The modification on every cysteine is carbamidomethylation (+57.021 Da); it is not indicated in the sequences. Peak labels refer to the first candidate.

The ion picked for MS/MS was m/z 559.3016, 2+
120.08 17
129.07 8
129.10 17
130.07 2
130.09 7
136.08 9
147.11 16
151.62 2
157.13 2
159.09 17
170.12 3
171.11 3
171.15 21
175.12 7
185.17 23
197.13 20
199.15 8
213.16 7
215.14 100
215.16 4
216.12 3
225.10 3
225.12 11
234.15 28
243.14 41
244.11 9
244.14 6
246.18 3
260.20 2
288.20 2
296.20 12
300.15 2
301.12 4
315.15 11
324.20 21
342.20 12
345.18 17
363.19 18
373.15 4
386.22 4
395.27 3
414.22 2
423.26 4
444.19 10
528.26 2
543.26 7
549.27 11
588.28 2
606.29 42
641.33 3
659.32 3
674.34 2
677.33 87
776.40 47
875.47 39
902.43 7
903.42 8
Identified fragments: 147.11: y_1+ +K, 234.15: y_2+ +S, 363.19: y_3+ +E, 549.27: y_4+ +W, 606.29: y_5+ +G, 677.33: y_6+ +A, 776.40: y_7+ +V, 875.47: y_8+ +V, 243.14: b_2+ +EI, 342.20: b_3+ +V, 129.10: y_1-H2O+, 130.09: y_1-NH3+, 345.18: y_3-H2O+, 588.28: y_5-H2O+, 659.32: y_6-H2O+, 225.12: b_2-H2O+, 324.20: b_3-H2O+, 423.26: b_4-H2O+, 215.14: a_2+, 129.07: int AG, 171.11: int VA, 171.15: int VV-CO, 185.17: int IV-CO, 199.15: int VV, 213.16: int IV, 216.12: int GW-CO, 244.11: int GW, 315.15: int AGW, 373.15: int GWE, 414.22: int VAGW, 444.19: int AGWE, 159.09: imm W
ID: EIVVAGWESK
Estimated confidence: high
Precursor error: +6.4 ppm; Cleavages seen: 8 of 9; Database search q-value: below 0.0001

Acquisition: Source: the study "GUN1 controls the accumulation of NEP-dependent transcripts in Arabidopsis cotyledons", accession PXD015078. Derived from Arabidopsis thaliana. Sample details: strain: Col-0; genotype: wild type; material: seedlings (cotyledons); treatment: lincomycin; time: 6 days after sowing; extract: soluble protein fraction. Digest: trypsin. The mass spectrometer was Q Exactive.